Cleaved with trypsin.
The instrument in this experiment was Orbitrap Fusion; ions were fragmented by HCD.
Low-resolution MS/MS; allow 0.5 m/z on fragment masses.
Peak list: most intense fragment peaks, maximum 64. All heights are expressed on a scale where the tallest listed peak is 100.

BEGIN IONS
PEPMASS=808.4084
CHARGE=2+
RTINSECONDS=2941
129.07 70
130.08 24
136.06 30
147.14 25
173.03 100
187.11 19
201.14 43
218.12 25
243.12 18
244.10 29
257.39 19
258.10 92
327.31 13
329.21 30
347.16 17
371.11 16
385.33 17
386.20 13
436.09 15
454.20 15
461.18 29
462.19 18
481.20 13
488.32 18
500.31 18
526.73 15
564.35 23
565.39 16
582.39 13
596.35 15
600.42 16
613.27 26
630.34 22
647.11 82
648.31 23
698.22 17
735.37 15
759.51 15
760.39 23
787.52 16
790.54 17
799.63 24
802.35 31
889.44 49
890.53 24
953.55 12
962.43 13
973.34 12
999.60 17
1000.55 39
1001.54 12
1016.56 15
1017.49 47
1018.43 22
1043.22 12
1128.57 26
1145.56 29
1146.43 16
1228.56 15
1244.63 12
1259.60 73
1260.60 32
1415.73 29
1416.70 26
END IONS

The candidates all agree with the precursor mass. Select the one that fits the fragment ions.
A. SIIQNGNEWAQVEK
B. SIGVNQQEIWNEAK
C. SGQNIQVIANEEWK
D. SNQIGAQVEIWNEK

It is B, SIGVNQQEIWNEAK.

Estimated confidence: secure, 99%
What each peak is: 129.07: y1-18; 147.14: y1; 173.03: a2; 201.14: b2; 218.12: y2; 258.10: b3; 329.21: a4 or y3-18; 347.16: y3; 454.20: b5-17; 461.18: y4; 582.39: b6-17; 630.34: y10^2+ or y5-17; 647.11: y5; 648.31: y5 isotope; 760.39: y6; 799.63: prec-18^2+; 889.44: y7; 890.53: y7 isotope; 1017.49: y8; 1018.43: y8 isotope; 1128.57: y9-17; 1145.56: y9; 1146.43: y9 isotope; 1259.60: y10; 1260.60: y10 isotope; 1415.73: y12; 1416.70: y12 isotope